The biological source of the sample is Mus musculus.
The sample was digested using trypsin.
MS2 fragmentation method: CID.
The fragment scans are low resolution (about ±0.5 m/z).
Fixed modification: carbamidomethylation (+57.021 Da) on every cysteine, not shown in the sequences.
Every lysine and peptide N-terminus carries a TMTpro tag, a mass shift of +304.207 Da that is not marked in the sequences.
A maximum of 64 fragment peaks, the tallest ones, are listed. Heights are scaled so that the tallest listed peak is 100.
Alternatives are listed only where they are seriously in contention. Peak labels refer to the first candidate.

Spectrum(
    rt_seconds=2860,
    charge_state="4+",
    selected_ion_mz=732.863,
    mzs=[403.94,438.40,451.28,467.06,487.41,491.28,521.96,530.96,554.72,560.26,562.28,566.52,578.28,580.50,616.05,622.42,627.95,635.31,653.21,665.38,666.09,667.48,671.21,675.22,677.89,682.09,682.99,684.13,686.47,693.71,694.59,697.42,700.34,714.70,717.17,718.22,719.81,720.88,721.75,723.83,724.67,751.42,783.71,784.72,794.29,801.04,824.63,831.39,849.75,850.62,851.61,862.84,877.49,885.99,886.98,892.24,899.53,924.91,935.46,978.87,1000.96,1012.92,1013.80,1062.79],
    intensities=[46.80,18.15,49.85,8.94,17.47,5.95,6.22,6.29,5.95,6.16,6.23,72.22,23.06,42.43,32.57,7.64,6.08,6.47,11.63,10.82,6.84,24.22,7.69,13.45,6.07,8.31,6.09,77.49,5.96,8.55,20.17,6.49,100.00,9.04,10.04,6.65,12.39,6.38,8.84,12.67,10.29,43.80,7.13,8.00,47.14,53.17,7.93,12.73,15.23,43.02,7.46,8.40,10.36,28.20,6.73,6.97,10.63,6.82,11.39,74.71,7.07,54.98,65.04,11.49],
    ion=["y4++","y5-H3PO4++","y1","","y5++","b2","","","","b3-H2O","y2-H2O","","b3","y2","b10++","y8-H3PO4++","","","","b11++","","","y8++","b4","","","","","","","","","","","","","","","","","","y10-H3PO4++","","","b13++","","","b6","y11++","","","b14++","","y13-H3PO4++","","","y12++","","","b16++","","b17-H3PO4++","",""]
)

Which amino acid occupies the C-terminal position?
Lysine, symbol K.

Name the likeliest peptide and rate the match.
SVSPGVTQAVVEEHCAS[+79.9663]PEEK
How sure: firm, 99%